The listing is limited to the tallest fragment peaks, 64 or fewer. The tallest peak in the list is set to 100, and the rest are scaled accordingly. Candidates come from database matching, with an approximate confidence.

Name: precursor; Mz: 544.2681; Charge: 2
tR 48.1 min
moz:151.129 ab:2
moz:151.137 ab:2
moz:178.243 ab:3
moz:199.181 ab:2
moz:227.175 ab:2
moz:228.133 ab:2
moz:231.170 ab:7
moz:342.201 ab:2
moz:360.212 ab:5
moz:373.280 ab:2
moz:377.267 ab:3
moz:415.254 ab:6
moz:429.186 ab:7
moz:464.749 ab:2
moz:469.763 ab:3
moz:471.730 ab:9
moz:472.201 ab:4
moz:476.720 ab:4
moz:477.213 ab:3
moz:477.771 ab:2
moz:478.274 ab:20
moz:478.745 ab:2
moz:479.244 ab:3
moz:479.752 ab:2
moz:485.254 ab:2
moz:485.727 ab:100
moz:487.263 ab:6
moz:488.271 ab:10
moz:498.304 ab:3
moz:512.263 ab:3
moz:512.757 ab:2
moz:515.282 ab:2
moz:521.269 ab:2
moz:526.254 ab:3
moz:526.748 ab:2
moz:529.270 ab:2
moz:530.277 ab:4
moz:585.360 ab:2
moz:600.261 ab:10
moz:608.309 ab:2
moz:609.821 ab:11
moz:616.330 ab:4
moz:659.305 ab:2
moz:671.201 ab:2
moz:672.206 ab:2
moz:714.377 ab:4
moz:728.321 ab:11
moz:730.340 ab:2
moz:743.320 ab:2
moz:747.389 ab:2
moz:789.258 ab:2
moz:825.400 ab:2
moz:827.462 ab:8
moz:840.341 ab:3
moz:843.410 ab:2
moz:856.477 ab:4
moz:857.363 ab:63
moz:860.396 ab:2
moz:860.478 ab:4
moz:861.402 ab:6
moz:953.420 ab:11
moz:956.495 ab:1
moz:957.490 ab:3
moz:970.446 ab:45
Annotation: [(231.17, "y2 +LV"), (360.21, "y3 +E"), (488.27, "y4 +Q"), (616.33, "y5 +Q"), (860.40, "y7 +DE"), (228.13, "b2 +NL"), (472.20, "b4 +DE"), (600.26, "b5 +Q"), (728.32, "b6 +Q"), (857.36, "b7 +E"), (970.45, "b8 +L"), (342.20, "y3-H2O"), (840.34, "b7-NH3"), (953.42, "b8-NH3")]
Plausible peptides:
1. NLDEQQELV (99%)
Modifications: none
Mass error: +2.1 ppm
Taxon: Homo sapiens

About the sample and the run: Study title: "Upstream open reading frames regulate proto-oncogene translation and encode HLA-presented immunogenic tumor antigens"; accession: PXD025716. Sample organism: Homo sapiens. Recorded for this sample: material: CD34-enriched hematopoietic progenitor cells from mobilized blood; clinical group: benign (no hematological malignancy); extract: HLA class I peptides (W6/32 immunoaffinity); method: nano-LC-MS/MS, Orbitrap Fusion Lumos, CID, positive. Undigested sample; no protease applied. Fragmented using CID.